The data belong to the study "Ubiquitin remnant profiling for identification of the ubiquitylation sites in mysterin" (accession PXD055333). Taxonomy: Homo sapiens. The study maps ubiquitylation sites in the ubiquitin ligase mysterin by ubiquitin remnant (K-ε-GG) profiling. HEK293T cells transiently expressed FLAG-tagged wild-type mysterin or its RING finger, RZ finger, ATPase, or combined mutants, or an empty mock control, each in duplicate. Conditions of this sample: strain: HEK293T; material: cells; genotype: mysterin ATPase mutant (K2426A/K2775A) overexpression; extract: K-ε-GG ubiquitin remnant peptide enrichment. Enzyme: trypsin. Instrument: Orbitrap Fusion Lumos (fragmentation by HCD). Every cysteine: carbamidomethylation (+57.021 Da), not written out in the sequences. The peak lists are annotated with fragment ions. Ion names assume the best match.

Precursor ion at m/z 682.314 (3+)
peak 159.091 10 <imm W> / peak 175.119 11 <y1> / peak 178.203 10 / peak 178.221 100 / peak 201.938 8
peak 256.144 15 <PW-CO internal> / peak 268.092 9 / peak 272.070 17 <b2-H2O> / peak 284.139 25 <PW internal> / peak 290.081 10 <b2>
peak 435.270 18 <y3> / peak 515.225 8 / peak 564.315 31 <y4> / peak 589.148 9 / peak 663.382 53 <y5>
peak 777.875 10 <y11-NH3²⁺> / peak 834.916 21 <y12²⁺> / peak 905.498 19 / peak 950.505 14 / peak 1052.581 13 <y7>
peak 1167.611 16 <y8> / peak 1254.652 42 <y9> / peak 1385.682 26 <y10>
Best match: ECSPWMSDFK(gg)VEFLR
Confidence in the match: high, 99%
Chemical formula: C91H133N23O27S2
Calculated monoisotopic mass: 2043.9183 Da
Matched intensity: 64%
Bonds covered: 10 of 14
Neutral mass: 2043.920 Da